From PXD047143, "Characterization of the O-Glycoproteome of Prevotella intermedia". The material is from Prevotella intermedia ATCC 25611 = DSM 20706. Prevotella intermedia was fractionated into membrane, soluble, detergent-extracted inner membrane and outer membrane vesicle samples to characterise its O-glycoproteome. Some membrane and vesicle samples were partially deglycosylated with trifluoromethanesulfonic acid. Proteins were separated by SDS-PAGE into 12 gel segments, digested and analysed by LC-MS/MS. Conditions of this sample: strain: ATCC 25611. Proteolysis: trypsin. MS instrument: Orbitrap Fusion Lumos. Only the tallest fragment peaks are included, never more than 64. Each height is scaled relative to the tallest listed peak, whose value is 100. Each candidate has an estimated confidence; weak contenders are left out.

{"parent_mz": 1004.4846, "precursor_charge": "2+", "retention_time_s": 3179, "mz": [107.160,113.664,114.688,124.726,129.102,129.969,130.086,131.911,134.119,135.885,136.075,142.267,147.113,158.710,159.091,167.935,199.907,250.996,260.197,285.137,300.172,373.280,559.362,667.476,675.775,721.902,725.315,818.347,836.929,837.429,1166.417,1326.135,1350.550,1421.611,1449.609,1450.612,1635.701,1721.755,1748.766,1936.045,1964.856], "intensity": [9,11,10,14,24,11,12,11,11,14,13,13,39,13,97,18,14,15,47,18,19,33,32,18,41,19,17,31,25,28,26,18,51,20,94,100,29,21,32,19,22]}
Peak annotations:
- y1+, 147.113
- y2+, 260.197
- y3+, 373.280
- y4+, 559.362
- y12++, 721.902
- y14++, 836.929
- b10+, 1166.417
- b12+, 1350.550
- b12++, 675.775
- b13+, 1449.609
- b13++, 725.315
- b14+, 1635.701
- b14++, 818.347
- b15+, 1748.766
- y1-H2O+, 129.102
- y1-NH3+, 130.086
- a13+, 1421.611
- WL internal, 300.172
- Y immonium, 136.075
- W immonium, 159.091
- y14++ iso1, 837.429
- b13+ iso1, 1450.612
Ranking:
1. YGN[Deamidated]DDERADEIAVWLLK	95%
Modified residues: deamidation on N3
Molecular formula: C89H134N22O31
Calculated mass: 2006.9585 Da
Bond coverage: 8 of 16
Stretches of unproven order: Y1-N3, E6-E10, I11-A12